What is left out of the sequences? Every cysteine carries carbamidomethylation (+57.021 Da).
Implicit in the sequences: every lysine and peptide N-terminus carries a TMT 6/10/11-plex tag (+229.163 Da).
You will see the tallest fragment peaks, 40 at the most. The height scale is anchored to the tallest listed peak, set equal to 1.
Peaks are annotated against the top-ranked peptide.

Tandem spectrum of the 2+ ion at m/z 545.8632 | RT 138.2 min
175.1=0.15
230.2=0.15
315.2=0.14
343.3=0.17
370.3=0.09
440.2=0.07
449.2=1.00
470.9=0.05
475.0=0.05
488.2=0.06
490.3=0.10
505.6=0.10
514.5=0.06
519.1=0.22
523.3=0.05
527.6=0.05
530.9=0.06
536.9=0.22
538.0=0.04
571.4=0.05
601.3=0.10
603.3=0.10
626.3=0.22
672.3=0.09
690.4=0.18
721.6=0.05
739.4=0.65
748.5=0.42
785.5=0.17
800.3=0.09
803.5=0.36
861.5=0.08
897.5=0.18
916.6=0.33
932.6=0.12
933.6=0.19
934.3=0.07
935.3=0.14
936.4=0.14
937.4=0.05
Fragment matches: 175.1 -> y1; 488.2 -> y4; 601.3 -> y5; 748.5 -> y6; 343.3 -> b1; 490.3 -> b2; 603.3 -> b3; 690.4 -> b4; 803.5 -> b5; 916.6 -> b6; 785.5 -> b5-H2O; 315.2 -> a1; 536.9 -> p-H2O++
Peptide: IFLSLLR
Estimated probability: 75%
Lower-ranked matches: LFISLLR 25%
Measured neutral mass: 1089.712 Da

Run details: The sample was taken from Paratrimastix pyriformis. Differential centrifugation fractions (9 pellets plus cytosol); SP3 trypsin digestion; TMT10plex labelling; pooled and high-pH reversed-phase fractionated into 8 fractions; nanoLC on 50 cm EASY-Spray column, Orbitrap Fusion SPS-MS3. Experimental condition: material: cells; tmt channels: differential centrifugation subcellular fractions (LOPIT). The proteins were cleaved with trypsin. Which instrument and fragmentation? Orbitrap Fusion and CID. MS2 resolution: low (0.5 m/z tolerance).